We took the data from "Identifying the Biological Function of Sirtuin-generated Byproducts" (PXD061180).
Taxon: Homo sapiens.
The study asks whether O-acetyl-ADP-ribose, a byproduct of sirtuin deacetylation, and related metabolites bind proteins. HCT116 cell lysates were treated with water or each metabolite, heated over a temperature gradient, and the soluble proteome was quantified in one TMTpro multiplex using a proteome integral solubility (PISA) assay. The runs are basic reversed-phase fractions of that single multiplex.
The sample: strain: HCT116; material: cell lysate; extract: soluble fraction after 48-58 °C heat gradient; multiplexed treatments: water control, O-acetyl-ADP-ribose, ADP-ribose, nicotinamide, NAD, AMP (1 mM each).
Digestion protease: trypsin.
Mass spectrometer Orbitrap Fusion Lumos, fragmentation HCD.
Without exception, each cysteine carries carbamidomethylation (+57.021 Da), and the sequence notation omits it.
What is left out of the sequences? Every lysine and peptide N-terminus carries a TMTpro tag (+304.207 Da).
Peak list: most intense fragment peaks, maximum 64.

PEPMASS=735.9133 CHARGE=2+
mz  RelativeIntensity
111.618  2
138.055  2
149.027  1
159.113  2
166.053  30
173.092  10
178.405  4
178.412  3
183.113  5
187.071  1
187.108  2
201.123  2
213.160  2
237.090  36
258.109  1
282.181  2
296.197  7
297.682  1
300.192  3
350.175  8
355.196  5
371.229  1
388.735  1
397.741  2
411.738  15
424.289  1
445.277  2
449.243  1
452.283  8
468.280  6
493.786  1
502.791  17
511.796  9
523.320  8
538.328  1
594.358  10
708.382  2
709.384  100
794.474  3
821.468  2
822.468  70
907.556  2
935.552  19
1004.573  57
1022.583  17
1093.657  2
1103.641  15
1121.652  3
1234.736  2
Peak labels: 159.113: internal SV-CO, 166.053: y1, 173.092: y2-CH4SO, 183.113: internal IS-H2O, 187.071: internal AD, 187.108: internal SV, 201.123: internal IS, 213.160: internal VL, 237.090: y2, 258.109: internal AAD, 282.181: internal ISV-H2O, 300.192: internal ISV, 350.175: y3, 371.229: internal SVLA, 424.289: a1, 449.243: y4, 452.283: b1, 523.320: b2, 594.358: b3, 709.384: b4, 794.474: a5, 822.468: b5, 907.556: a6, 935.552: b6, 1004.573: b7-H2O, 1022.583: b7, 1093.657: a8, 1103.641: b8-H2O, 1121.652: b8, 1234.736: b9
Sequence: FAADIISVLAM[Oxidation] [firm, 99%]
Modified residues: oxidation on M11; Chemical formula: C61[13C]7H112N12[15N]2O19S; Calculated mass: 1469.8124 Da; Intensity explained: 83%; Cleavages seen: 10 of 10; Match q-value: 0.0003; Measured neutral mass: 1469.812 Da; Specificity: one end was not made by the enzyme; Residues the ladder does not order: none